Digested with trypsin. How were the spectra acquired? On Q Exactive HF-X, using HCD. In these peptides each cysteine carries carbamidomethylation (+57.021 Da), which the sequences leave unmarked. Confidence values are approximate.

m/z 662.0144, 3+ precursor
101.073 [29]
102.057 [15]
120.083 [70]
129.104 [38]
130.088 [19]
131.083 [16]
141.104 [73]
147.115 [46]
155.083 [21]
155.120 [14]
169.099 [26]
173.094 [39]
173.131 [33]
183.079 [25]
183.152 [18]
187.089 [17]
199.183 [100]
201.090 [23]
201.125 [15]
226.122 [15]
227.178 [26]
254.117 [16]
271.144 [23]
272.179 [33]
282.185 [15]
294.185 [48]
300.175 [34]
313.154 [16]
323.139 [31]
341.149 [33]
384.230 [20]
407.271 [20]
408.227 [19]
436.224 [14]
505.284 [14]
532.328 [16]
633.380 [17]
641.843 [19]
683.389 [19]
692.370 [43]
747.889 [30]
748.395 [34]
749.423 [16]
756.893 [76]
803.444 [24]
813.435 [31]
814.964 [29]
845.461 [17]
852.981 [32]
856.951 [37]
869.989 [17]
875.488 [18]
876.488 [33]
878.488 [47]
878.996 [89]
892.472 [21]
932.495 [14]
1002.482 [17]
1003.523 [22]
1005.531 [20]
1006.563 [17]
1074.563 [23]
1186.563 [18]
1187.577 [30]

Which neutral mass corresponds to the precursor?
A neutral mass of 1983.021 Da follows from (m/z − 1.00728) × 3.

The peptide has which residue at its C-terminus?
K = lysine.

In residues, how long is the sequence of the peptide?
Its length is 17 residues.

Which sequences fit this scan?
EAASIETFEKENEVLFK
Probability correct: 0.99

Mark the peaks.
102.06 a1
120.08 Imm-F
129.10 y1-H2O
130.09 y1-NH3
147.12 y1
173.09 a2
183.08 b2-H2O
201.09 b2
254.12 b3-H2O
294.19 y2
341.15 b4-H2O
407.27 y3
641.84 y10^2+
692.37 y11^2+
747.89 y12-H2O^2+
748.40 y12-H2O^2+ iso1
749.42 y6
756.89 y12^2+
813.44 y13^2+
856.95 y14^2+
892.47 y15^2+
1006.56 y8

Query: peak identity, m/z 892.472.
m/z 892.472: y15^2+, the last 15 residues (ASIETFEKENEVLFK), charge 2+.

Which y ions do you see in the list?
y1, y2, y3, y6, y8, y10, y11, y12, y13, y14 and y15.